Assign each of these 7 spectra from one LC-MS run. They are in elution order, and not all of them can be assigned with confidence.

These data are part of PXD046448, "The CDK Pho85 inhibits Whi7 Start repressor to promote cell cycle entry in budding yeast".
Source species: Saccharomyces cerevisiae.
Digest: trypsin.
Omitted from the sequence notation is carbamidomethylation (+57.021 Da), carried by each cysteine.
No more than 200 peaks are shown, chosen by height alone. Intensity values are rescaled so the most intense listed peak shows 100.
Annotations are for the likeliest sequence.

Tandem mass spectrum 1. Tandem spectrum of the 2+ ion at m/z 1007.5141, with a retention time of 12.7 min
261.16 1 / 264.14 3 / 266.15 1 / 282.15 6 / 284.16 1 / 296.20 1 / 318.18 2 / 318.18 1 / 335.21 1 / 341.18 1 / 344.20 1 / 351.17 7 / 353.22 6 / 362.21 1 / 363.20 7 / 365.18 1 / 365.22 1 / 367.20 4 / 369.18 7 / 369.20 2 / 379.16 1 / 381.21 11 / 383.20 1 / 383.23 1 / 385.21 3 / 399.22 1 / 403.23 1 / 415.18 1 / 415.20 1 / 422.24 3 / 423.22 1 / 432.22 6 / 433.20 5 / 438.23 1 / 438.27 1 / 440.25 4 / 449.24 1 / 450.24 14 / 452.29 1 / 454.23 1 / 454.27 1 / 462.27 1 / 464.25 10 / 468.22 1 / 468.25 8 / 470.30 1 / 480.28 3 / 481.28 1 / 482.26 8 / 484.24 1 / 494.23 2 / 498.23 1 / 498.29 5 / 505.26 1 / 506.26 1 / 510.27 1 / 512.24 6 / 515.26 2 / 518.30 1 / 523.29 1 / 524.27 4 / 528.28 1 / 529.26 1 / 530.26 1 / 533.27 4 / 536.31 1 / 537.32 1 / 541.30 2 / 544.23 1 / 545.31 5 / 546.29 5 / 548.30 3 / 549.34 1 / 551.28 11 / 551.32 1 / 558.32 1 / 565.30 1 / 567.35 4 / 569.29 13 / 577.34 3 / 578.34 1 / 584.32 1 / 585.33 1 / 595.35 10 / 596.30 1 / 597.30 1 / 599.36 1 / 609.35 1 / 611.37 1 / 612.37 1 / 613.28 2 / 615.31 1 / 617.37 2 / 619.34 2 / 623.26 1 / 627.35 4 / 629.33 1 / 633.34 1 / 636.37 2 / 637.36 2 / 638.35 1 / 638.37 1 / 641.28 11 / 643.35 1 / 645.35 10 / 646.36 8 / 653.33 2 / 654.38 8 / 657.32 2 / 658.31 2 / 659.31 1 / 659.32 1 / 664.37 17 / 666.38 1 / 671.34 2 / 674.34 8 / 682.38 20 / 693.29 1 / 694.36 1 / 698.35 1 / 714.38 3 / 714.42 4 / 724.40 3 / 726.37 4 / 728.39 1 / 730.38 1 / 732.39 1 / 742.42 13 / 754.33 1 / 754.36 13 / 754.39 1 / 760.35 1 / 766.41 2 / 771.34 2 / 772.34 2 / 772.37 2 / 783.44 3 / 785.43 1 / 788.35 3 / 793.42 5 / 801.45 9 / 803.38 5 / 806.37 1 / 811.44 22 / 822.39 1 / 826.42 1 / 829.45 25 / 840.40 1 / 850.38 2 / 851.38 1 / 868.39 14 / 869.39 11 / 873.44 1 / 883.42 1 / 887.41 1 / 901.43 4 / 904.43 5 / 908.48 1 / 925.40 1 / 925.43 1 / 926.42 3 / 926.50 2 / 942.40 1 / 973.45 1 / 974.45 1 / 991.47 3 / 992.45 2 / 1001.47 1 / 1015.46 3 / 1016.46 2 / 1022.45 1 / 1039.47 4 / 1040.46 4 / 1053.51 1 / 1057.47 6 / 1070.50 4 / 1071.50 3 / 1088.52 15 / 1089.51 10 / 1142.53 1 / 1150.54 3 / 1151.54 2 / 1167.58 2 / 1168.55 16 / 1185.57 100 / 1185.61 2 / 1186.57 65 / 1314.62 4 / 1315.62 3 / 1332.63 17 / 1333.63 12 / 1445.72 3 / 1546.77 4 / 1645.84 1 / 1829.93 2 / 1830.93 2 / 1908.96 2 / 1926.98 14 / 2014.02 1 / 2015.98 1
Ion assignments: y10+ at 1185.57, y10+ isotope at 1186.57, b8+ at 829.45, b8-H2O+ at 811.44, y9+ at 1088.52, y17+ at 1926.98, b5-H2O+ at 464.25, b6+ at 595.35, y9+ isotope at 1089.51, a8+ at 801.45, b5+ at 482.26, y9-H2O+ at 1070.50, b4-H2O+ at 367.20, a6+ at 567.35, b4+ at 385.21, y9-H2O+ isotope at 1071.50, b6-H2O+ at 577.34, b17+ at 1908.96, b9+ at 926.50, y10-H2O+ at 1167.58, parent+ at 2014.02, b9-H2O+ at 908.48, b6-H2O+ isotope at 578.34
Possible peptides:
  SSLPPLYAPAVYELT(ph)LIS 0.60
  SSLPPLYAPAVY(ph)ELTLIS 0.10
  SSLPPLYAPAVYELTLIS(ph) 0.10
Same sequence; the site is what is uncertain.
Precursor neutral mass: 2013.014 Da

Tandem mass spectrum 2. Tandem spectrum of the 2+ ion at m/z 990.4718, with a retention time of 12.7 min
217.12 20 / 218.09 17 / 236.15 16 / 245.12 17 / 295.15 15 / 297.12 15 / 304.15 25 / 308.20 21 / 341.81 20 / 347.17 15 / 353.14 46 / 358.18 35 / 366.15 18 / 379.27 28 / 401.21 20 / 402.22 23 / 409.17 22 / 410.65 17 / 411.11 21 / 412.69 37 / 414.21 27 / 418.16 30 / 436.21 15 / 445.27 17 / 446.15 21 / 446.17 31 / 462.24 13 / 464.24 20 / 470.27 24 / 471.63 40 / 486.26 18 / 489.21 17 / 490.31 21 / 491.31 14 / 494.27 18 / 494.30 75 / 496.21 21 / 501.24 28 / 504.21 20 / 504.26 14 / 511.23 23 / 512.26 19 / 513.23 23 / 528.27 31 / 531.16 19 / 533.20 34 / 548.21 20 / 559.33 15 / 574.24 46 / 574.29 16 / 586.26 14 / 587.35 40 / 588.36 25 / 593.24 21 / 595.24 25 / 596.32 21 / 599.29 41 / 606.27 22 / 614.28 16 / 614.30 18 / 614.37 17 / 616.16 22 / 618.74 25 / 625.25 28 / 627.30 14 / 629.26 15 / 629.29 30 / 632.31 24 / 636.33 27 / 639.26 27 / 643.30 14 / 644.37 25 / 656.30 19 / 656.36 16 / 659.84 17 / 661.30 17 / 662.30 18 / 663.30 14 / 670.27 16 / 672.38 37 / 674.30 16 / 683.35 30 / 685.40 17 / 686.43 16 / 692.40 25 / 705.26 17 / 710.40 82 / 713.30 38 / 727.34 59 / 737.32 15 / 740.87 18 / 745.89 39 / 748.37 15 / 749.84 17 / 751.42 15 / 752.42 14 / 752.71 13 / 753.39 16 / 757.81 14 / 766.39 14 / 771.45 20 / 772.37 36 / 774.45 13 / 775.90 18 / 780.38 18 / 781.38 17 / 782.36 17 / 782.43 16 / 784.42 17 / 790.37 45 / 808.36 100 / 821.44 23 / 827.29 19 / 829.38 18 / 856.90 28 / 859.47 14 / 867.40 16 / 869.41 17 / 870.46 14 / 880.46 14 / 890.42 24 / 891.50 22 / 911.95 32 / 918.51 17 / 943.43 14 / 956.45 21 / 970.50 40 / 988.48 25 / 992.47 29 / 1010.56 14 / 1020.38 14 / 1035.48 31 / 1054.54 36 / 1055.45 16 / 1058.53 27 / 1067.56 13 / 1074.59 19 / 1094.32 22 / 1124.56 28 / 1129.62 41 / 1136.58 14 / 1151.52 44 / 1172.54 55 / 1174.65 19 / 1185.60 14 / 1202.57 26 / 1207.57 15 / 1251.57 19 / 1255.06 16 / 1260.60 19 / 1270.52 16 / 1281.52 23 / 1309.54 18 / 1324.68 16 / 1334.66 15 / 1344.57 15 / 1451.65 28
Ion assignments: b7+ at 808.36, y7+ at 710.40, y11+ at 1172.54, b9+ at 992.47, y7-H2O+ at 692.40, y3+ at 304.15, y9+ at 988.48, b5-NH3+ at 513.23, y2+ at 217.12, b4+ at 401.21, y11-H3PO4+ at 1074.59, a7+ at 780.38, a7+ isotope at 781.38, b6+ at 661.30, b11+ at 1270.52, b6-H2O+ at 643.30
Possible peptides:
  SKNAEMFPSPT(ph)PPLVSPT 0.30
Precursor neutral mass: 1978.929 Da

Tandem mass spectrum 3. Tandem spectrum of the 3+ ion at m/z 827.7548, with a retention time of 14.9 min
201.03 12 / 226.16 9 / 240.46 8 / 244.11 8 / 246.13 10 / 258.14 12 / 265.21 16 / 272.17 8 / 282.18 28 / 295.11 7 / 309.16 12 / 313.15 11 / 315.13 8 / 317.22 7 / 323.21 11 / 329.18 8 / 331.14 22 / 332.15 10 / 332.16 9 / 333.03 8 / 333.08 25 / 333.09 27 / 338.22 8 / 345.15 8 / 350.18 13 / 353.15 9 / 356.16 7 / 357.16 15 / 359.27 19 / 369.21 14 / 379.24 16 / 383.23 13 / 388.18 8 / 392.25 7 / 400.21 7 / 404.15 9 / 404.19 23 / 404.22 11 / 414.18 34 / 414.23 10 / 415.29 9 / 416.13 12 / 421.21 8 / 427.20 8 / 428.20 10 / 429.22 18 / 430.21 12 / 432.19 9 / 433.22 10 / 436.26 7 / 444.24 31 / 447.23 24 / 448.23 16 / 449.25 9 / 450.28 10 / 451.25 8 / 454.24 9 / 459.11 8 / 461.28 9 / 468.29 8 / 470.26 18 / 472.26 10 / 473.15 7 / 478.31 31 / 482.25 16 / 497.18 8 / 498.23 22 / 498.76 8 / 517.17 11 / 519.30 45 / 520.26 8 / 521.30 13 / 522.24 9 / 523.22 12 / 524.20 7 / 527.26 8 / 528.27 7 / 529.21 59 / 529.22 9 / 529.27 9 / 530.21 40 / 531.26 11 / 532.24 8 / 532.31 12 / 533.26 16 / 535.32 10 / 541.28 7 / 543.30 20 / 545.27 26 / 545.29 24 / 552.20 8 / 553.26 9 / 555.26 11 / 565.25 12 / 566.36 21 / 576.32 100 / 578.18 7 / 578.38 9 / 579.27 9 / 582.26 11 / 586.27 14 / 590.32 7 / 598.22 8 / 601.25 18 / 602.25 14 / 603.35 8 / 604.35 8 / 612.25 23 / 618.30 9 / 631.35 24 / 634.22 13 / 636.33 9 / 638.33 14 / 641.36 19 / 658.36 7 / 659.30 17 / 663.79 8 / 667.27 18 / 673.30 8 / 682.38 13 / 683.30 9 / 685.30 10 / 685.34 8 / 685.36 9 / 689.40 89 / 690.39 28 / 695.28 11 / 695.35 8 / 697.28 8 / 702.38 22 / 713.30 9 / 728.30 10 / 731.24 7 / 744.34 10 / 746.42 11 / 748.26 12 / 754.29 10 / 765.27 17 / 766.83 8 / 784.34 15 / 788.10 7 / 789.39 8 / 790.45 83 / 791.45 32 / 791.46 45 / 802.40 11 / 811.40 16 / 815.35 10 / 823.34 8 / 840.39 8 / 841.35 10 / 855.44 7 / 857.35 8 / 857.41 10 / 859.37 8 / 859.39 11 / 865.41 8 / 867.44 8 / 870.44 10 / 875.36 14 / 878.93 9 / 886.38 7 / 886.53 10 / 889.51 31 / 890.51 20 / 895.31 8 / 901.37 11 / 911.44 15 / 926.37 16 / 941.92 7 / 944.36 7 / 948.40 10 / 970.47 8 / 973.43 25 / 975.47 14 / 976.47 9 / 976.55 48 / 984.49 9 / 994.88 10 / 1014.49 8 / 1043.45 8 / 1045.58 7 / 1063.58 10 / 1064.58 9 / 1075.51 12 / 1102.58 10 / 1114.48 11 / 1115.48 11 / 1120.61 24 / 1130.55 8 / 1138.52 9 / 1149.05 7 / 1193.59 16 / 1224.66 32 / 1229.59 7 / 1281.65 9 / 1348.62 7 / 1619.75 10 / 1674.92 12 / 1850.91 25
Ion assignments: y5+ at 576.32, y6+ at 689.40, y7+ at 790.45, internal PVCGD at 529.21, y9+ at 976.55, y4+ at 519.30, y7+ isotope at 791.46, internal PVCGD isotope at 530.21, internal PVCG at 414.18, y8+ at 889.51, internal PLA at 282.18, internal CGD at 333.09, y18+ at 1850.91, b4+ at 447.23, b6+ at 631.35, y11+ at 1120.61, y8+ isotope at 890.51, y3+ at 359.27, b4-H2O+ at 429.22, internal PLAP at 379.24, internal PVC at 357.16, b3+ at 350.18, internal GCLV at 430.21, internal APVC at 428.20, y10+ at 1063.58, y10+ isotope at 1064.58, b3-H2O+ at 332.16, internal TLGC at 432.19, a6+ at 603.35, y10-H2O+ at 1045.58, y8-H2O++ at 436.26
Possible peptides:
  SVYPLAPVCGDTTGSSVTLGCLVK 0.99
Mods: only the fixed ones; Monoisotopic mass: 2480.2291 Da; Mass error: +5.4 ppm; Backbone bonds with an ion: 12 of 23; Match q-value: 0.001; Precursor neutral mass: 2480.243 Da

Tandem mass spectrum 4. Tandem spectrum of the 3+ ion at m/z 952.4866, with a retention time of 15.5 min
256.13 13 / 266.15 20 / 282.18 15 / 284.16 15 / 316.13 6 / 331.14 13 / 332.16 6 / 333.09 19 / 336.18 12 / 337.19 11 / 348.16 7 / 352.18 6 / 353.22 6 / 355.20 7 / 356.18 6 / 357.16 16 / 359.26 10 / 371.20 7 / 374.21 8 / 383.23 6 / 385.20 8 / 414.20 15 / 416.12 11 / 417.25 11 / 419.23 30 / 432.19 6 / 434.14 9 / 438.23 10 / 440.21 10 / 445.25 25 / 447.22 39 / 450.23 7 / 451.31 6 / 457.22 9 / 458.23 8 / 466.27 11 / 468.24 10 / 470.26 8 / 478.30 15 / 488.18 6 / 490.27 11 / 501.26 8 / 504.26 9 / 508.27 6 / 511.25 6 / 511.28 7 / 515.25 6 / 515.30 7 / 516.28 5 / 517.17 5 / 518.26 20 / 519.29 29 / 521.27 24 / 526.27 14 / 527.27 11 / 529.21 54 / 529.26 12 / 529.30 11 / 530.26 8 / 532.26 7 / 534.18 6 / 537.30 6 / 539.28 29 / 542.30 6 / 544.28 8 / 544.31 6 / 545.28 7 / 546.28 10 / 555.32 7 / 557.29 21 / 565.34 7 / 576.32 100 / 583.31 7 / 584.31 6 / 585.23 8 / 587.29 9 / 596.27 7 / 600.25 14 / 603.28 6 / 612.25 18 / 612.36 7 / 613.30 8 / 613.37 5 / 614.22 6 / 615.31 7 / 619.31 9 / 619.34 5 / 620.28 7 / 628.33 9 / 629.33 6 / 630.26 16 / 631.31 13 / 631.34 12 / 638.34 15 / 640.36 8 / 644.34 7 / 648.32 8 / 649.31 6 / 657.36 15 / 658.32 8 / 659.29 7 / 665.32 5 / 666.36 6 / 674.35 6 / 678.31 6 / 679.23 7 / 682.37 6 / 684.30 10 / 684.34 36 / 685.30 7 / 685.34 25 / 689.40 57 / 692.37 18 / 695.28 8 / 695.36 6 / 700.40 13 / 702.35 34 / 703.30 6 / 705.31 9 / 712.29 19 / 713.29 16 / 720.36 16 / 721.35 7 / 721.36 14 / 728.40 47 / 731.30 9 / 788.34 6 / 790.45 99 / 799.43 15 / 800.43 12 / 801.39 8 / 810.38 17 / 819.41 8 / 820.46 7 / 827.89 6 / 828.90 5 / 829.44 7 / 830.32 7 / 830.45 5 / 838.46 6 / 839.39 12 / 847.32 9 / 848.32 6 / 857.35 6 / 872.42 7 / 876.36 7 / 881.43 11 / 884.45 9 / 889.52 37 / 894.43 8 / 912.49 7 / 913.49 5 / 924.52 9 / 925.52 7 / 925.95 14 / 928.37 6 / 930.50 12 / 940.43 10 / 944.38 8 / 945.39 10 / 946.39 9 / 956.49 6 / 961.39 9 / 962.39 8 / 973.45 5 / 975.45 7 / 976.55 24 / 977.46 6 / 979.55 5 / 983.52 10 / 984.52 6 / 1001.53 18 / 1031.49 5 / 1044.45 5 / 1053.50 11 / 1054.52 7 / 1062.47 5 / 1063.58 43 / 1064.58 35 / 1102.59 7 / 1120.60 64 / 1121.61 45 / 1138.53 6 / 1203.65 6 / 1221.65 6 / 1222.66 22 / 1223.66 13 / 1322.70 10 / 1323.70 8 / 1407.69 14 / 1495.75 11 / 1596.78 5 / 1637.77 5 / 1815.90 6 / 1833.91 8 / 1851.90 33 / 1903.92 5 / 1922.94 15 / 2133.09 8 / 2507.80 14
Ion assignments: y5+ at 576.32, y7+ at 790.45, y6+ at 689.40, y8+ at 889.52, y4+ at 519.29, y3+ at 359.26, b5-H2O+ at 438.23, b6+ at 619.31, b19-NH3++ at 975.45, b8+ at 829.44, b8+ isotope at 830.45
Possible peptides:
  TAPSVYPLAPGTALKS(ph)NSMVTLGCLVK 0.55
  TAPSVYPLAPGTALKSNS(ph)MVTLGCLVK 0.30
Same sequence; the site is what is uncertain.
Precursor neutral mass: 2854.438 Da

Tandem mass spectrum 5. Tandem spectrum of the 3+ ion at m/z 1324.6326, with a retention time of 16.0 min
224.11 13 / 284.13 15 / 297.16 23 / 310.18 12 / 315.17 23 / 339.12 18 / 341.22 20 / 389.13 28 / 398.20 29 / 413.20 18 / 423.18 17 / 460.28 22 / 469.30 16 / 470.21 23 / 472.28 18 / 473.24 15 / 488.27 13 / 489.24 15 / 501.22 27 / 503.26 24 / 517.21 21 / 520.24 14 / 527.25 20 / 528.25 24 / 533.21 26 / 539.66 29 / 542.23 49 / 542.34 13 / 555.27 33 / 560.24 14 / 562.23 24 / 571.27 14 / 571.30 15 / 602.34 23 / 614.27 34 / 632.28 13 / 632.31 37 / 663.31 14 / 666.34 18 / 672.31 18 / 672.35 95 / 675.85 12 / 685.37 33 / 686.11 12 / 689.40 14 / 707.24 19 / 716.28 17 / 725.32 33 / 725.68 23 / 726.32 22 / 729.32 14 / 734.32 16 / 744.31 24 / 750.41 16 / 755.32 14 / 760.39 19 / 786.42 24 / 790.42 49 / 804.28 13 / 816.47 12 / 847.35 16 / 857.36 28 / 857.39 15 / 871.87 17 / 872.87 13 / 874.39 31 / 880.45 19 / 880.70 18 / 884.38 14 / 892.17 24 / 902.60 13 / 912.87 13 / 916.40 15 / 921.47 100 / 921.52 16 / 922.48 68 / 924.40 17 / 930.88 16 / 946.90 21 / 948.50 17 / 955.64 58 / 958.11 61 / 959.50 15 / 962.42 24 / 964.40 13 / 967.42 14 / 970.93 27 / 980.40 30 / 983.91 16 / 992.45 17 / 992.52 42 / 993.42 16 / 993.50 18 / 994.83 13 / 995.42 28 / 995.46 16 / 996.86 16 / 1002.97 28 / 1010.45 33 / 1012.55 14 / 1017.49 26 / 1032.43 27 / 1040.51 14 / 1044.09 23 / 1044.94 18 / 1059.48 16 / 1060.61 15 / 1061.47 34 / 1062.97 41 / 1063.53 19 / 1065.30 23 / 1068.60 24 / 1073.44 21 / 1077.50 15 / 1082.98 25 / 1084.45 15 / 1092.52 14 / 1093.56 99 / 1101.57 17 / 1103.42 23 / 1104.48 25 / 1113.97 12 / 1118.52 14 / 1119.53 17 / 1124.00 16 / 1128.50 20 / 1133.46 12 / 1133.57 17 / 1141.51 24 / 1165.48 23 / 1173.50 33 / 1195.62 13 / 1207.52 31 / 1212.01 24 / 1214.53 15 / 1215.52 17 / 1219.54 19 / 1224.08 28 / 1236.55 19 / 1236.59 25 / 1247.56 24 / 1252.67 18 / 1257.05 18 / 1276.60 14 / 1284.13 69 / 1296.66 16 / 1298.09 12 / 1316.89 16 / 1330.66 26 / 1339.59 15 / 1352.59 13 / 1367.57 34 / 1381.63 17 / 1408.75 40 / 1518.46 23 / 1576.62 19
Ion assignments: y9+ at 921.47, y11+ at 1093.56, y7-NH3+ at 672.35, y9+ isotope at 922.48, y8+ at 790.42, y10+ at 992.52, y14+ at 1408.75, b8+ at 874.39, b4-H2O+ at 398.20, b8-NH3+ at 857.36, b12-NH3+ at 1247.56, b5-H2O+ isotope at 528.25, b3+ at 315.17, y6+ at 602.34, b3-H2O+ at 297.16, y4+ at 460.28, b5-H2O+ at 527.25, y19-H2O++ at 948.50, b10-NH3+ at 1059.48, y7+ at 689.40
Possible peptides:
  NSITENNTTTSTDNNTM(ox)TTTTTTTITTTAMTSAAELAK picked at isotope +1 0.45
  NSITENNTTTSTDNN(deam)TM(ox)TTTTTTTITTTAMTSAAELAK 0.05
  NSITENNTTTSTDN(deam)NTM(ox)TTTTTTTITTTAMTSAAELAK 0.05
The extra dalton could be deamidation or an isotope peak.
Precursor neutral mass: 3970.876 Da (M+1 peak)

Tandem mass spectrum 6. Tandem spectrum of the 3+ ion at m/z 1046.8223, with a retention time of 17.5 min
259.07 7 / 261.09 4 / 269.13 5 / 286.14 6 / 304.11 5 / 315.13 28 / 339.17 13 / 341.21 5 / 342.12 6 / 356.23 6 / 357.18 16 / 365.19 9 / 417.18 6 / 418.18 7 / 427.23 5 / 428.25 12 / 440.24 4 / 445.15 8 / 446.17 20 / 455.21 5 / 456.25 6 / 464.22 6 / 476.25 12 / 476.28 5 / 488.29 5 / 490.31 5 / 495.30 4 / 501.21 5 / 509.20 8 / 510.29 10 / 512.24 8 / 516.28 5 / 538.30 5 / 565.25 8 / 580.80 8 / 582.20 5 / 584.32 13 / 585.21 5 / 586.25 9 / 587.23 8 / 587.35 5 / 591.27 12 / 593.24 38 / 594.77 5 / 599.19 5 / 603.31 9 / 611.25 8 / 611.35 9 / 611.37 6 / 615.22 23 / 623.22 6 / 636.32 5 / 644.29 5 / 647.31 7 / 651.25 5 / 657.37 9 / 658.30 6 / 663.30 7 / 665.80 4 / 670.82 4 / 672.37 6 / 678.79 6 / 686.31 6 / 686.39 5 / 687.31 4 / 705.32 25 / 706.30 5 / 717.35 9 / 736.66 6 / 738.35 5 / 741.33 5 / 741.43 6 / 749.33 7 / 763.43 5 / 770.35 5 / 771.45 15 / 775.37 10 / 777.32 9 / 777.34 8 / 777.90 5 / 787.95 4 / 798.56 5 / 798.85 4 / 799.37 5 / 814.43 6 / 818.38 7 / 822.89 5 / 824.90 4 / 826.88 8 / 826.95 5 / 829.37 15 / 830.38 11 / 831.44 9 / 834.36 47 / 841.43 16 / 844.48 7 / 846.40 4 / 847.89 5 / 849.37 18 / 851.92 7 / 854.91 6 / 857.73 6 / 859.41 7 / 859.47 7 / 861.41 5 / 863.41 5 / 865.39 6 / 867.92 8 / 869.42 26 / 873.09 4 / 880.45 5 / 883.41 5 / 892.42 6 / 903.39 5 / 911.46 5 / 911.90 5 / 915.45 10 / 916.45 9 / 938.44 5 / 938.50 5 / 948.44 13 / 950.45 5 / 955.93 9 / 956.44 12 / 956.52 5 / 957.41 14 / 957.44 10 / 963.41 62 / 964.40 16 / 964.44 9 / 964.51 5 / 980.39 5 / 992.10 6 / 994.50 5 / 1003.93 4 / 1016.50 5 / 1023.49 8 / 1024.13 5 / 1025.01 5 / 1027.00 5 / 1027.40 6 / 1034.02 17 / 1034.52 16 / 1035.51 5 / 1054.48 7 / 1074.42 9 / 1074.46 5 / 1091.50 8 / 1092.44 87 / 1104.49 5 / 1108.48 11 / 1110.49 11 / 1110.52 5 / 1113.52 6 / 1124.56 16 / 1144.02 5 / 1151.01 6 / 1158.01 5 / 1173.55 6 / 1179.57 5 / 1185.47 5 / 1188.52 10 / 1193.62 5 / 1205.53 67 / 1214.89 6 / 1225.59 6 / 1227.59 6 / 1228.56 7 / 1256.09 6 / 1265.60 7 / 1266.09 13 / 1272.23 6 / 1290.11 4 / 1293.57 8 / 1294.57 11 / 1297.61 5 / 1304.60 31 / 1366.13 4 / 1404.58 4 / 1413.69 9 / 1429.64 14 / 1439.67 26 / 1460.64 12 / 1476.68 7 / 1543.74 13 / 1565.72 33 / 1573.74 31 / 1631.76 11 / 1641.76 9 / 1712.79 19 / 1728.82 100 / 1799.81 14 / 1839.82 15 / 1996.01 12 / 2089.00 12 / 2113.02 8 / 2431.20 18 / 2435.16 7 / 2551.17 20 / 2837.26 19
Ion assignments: y9+ at 1092.44, y10+ at 1205.53, y8+ at 963.41, y7+ at 834.36, b5+ at 593.24, y11+ at 1304.60, y14+ at 1573.74, b3+ at 315.13, y6+ at 705.32, b4+ at 446.17, y19++ at 1034.02, y19++ isotope at 1034.52, internal SPTA at 357.18, y5+ at 591.27, y4+ at 476.25, a5+ at 565.25, y13+ at 1476.68, a4+ at 418.18, internal SPT at 286.14, y19-H2O++ at 1025.01, y11-NH3++ at 644.29
Possible peptides:
  NAEMFPS(ph)P(ox)TPPLVSPTAVIEEENDDSVR picked at isotope +1 0.25
  NAEMFP(ox)S(ph)PTPPLVSPTAVIEEENDDSVR picked at isotope +1 0.25
  NAEMFPS(ph)PTPP(ox)LVSPTAVIEEENDDSVR picked at isotope +1 0.15
  NAEMFPS(ph)PTP(ox)PLVSPTAVIEEENDDSVR picked at isotope +1 0.10
Same sequence; the site is what is uncertain.
Precursor neutral mass: 3137.445 Da (M+1 peak)

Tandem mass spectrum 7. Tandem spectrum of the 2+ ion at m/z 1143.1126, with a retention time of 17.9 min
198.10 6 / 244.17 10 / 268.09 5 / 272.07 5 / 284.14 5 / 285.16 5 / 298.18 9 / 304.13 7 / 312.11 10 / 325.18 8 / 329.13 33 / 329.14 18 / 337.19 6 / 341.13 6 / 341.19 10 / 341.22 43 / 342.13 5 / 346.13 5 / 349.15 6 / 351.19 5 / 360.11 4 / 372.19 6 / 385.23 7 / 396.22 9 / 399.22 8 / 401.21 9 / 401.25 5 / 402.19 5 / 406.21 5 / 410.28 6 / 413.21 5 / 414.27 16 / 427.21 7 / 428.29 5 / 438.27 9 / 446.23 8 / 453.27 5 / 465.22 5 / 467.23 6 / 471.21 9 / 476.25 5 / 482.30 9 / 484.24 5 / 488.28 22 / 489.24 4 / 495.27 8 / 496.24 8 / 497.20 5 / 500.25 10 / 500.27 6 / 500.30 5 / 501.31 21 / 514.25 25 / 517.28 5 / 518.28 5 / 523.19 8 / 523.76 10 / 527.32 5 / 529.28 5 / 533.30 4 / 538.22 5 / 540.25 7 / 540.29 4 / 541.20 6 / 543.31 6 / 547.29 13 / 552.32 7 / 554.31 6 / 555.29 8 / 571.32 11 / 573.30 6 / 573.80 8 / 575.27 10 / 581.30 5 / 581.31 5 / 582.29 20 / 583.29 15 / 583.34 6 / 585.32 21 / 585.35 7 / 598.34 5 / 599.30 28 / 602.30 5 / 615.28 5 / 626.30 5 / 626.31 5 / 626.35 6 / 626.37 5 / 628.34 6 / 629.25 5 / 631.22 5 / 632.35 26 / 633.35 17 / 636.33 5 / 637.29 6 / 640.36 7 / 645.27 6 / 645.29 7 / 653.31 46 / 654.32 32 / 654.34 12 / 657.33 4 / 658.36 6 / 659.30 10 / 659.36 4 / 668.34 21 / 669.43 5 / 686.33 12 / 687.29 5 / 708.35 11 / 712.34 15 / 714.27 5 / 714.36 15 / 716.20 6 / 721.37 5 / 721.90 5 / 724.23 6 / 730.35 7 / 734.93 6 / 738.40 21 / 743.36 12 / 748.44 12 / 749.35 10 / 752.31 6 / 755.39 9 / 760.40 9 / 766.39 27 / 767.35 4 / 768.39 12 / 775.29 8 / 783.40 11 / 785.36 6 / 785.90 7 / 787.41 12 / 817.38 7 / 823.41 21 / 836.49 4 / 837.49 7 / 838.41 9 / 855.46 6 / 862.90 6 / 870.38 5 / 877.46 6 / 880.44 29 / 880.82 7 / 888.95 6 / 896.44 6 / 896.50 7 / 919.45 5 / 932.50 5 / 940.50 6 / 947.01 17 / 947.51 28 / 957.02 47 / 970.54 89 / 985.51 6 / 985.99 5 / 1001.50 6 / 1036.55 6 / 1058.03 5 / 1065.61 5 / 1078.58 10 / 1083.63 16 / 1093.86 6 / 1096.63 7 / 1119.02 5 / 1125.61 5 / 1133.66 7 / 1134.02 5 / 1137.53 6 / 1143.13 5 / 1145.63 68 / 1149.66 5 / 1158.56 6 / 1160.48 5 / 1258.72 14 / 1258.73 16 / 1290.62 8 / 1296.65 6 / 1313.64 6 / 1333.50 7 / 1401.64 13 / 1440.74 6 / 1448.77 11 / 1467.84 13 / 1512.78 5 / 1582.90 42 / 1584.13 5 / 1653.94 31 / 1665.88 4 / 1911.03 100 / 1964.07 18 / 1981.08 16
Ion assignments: y9+ at 970.54, y6+ at 632.35, y5+ at 501.31, y19-NH3+ at 1964.07, y6+ isotope at 633.35, y10+ at 1083.63, y19+ at 1981.08, y4+ at 414.27, b7-H2O+ at 712.34, y14+ at 1467.84, y7+ at 760.40, b8+ at 817.38, b7+ at 730.35, b3+ at 304.13, b13-H2O+ at 1296.65, b9-H2O+ at 896.44, y10-H2O+ at 1065.61, y16-H2O+ at 1665.88
Possible peptides:
  TAMPSLESPSSLLPIQMSPLGK picked at isotope +1 0.90
Mods: none; Monoisotopic mass: 2283.1854 Da; Backbone bonds with an ion: 9 of 21; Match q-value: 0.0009; Precursor neutral mass: 2284.211 Da (M+1 peak)